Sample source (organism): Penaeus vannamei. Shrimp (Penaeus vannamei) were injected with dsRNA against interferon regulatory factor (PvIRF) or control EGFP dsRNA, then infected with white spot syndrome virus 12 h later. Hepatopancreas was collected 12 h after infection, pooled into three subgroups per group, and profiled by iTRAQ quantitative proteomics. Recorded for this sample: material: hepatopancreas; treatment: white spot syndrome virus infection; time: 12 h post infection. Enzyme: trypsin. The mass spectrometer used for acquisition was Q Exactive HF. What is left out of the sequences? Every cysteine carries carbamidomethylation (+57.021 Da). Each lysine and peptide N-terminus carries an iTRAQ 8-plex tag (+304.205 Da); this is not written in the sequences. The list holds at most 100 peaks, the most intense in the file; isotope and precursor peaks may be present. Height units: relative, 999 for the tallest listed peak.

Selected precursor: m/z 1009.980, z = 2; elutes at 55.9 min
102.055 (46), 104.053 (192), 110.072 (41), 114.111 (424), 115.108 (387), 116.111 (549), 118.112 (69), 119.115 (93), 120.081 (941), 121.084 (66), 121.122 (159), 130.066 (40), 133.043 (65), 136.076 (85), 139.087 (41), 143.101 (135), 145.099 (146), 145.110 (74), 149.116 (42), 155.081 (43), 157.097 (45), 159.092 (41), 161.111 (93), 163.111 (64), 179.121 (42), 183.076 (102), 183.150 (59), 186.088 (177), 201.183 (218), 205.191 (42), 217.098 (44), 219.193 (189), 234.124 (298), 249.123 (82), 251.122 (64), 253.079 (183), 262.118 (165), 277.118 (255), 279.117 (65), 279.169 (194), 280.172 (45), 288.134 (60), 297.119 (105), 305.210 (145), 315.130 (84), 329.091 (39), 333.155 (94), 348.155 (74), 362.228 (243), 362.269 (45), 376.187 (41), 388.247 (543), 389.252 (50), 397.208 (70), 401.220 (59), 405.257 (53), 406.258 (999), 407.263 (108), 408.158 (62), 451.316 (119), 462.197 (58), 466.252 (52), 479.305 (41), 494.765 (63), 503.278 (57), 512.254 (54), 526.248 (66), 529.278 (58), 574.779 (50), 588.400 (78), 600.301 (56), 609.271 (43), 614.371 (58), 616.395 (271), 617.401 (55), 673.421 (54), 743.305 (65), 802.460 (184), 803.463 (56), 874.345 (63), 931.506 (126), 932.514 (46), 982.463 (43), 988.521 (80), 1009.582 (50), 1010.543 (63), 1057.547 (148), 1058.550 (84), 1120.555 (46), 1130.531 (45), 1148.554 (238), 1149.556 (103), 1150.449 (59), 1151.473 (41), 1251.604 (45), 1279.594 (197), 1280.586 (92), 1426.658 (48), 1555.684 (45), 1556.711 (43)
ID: TPIGEEGCMFEANFL [0.99]
PTMs: only the fixed ones
Chemical formula: C82[13C]7H135N20[15N]O28S2
Cleavages seen: 10 of 14
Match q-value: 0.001
Protein: Endoplasmic reticulum-Golgi intermediate compartment protein 1 (C7M84_014981, A0A423SS11)
Location: 109-123
Precursor neutral mass: 2017.945 Da
Residues the ladder does not order: P2-I3, E11-N13, F14-L15
Labelled peaks:
ion	m/z
immonium E	102.06
immonium M	104.05
reporter ion	114.11
reporter ion	115.11
reporter ion	116.11
reporter ion	118.11
reporter ion	119.12
reporter ion	121.12
immonium C(cam)	133.04
y2	279.17
y2 isotope	280.17
int EAN-H2O	297.12
intact tag	305.21
int EAN	315.13
int ANF	333.16
int FEA	348.16
y3-NH3	376.19
int PIGE	397.21
b1	406.26
b1 isotope	407.26
int MFE	408.16
int FEAN	462.20
int PIGEE	526.25
a3	588.40
b3	616.40
b3 isotope	617.40
b4	673.42
b5	802.46
b5 isotope	803.46
b6	931.51
b6 isotope	932.51
b7	988.52
a8	1120.56
b8-H2O	1130.53
b8	1148.55
b8 isotope	1149.56
a9	1251.60
b9	1279.59
b10	1426.66